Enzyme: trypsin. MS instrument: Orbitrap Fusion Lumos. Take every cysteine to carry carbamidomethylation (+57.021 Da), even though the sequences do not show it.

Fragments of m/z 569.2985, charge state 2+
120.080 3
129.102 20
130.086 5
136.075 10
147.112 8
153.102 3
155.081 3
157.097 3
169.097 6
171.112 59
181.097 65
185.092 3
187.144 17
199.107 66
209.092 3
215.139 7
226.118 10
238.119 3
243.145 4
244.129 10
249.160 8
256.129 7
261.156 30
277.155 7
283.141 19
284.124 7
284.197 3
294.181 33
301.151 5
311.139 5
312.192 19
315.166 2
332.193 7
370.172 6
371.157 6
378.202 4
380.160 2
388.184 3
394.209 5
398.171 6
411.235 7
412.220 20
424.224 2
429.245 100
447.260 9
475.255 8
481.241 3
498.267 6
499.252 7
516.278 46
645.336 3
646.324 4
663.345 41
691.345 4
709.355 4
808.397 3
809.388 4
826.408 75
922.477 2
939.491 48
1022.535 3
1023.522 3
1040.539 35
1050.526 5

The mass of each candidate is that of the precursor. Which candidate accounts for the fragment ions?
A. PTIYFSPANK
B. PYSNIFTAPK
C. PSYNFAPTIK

Chosen: A (PTIYFSPANK). b and y ions matched to peaks: 13 for A, 2 for B and 3 for C.

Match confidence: firm, 99%
Fragment assignments: 147.11 is y1 | 261.16 is y2 | 332.19 is y3 | 429.25 is y4 | 516.28 is y5 | 663.35 is y6 | 826.41 is y7 | 939.49 is y8 | 1040.54 is y9 | 199.11 is b2 | 312.19 is b3 | 475.26 is b4 | 709.36 is b6 | 129.10 is y1-18 | 130.09 is y1-17 | 243.15 is y2-18 | 244.13 is y2-17 | 315.17 is y3-17 | 411.24 is y4-18 | 412.22 is y4-17 | 498.27 is y5-18 | 499.25 is y5-17 | 645.34 is y6-18 | 646.32 is y6-17 | 808.40 is y7-18 | 809.39 is y7-17 | 1022.54 is y9-18 | 1023.52 is y9-17 | 181.10 is b2-18 | 294.18 is b3-18 | 691.35 is b6-18 | 171.11 is a2 | 284.20 is a3 | 447.26 is a4 | 157.10 is int(SP-28) | 169.10 is int(PA) | 185.09 is int(SP) | 187.14 is int(TI-28) | 215.14 is int(TI) | 238.12 is int(SPA-18) | 249.16 is int(IY-28) | 256.13 is int(SPA) | 277.16 is int(IY) | 283.14 is int(PAN) | 311.14 is int(YF) | 370.17 is int(SPAN) | 378.20 is int(TIY) | 380.16 is int(YFS-18) | 398.17 is int(YFS) | 424.22 is int(IYF) | 120.08 is F immonium | 136.08 is Y immonium